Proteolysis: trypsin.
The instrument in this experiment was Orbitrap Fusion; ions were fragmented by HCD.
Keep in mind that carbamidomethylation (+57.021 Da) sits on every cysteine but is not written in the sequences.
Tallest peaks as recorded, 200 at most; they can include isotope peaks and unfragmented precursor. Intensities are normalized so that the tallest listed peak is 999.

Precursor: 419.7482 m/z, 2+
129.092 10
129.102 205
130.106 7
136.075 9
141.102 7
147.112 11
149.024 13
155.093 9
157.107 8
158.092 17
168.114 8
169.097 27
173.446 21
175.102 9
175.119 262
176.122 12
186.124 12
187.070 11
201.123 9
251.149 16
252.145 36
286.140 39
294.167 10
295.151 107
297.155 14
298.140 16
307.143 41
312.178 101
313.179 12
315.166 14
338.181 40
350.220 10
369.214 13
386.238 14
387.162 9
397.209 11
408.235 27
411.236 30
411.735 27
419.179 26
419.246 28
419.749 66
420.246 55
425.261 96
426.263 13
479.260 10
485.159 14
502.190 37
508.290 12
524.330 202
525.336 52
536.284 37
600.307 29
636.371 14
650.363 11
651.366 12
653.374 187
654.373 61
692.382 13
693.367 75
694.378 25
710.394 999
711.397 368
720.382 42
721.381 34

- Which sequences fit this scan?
  KGEVIHR
Confidence: 0.99

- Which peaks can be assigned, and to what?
  y1 = 175.119 | y2 = 312.178 | y3 = 425.261 | y4 = 524.330 | y5 = 653.374 | y6 = 710.394 | b2 = 186.124 | b3 = 315.166 | y1-H2O = 157.107 | y1-NH3 = 158.092 | y2-H2O = 294.167 | y2-NH3 = 295.151 | y3-NH3 = 408.235 | y6-H2O = 692.382 | y6-NH3 = 693.367 | b2-H2O = 168.114 | b2-NH3 = 169.097 | b3-H2O = 297.155 | b3-NH3 = 298.140 | b4-NH3 = 397.209 | precursor-NH3++ = 411.236 | precursor++ = 419.749 | internal GE = 187.070 | internal IH = 251.149 | internal GEV = 286.140 | internal VIH = 350.220 | internal EVIH = 479.260 | y1 isotope = 176.122 | y2 isotope = 313.179 | precursor-NH3++ isotope = 411.735 | y3 isotope = 426.263 | y4 isotope = 525.336 | y5 isotope = 654.373 | y6 isotope = 711.397

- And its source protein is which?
  Gem-associated protein 5 (GEMIN5, Q8TEQ6), residues 184 to 190.